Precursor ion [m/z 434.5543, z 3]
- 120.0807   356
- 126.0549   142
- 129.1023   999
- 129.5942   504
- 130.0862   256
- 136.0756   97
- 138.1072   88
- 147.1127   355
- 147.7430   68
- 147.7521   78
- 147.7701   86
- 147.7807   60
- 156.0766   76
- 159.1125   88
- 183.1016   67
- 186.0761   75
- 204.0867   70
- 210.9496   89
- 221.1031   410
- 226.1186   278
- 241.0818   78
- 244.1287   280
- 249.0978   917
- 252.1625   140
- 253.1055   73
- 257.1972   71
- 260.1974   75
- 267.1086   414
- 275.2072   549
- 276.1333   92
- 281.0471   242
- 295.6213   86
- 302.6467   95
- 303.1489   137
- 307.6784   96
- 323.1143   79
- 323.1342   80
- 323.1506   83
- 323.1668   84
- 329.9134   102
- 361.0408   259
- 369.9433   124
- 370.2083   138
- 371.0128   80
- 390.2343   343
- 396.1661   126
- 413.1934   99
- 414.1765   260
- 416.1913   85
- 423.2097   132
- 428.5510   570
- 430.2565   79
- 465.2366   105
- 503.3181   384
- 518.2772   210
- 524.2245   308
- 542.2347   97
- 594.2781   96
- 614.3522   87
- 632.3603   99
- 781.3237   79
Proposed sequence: EHFQQELDKK (0.99)
Theoretical neutral mass: 1300.6412 Da
Explained intensity: 66%
Backbone bonds with an ion: 8 of 9
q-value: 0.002
From protein: Protein ERGIC-53 (LMAN1, P49257)
Observed mass: 1300.641 Da
Residues whose order the peaks leave open: E1-H2
Identified fragments: 120.08 (F immonium), 129.10 (y1-H2O), 129.59 (y2-NH3²⁺), 130.09 (y1-NH3), 138.11 (y2²⁺), 147.11 (y1), 244.13 (int(DK)), 249.10 (b2-H2O), 252.16 (y4²⁺), 257.20 (y2-H2O), 267.11 (b2), 275.21 (y2), 276.13 (int(FQ)), 307.68 (y5-H2O²⁺), 390.23 (y3), 396.17 (b3-H2O), 413.19 (int(HFQ)), 414.18 (b3), 428.55 (prec-H2O³⁺), 503.32 (y4), 518.28 (y8²⁺), 524.22 (b4-H2O), 542.23 (b4), 614.35 (y5-H2O), 632.36 (y5), 781.32 (b6-H2O)

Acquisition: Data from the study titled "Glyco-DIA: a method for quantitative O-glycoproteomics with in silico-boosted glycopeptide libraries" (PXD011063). Organism of origin: Homo sapiens. The digest was prepared with trypsin. Instrument used: Orbitrap Fusion. Fragmentation used: HCD.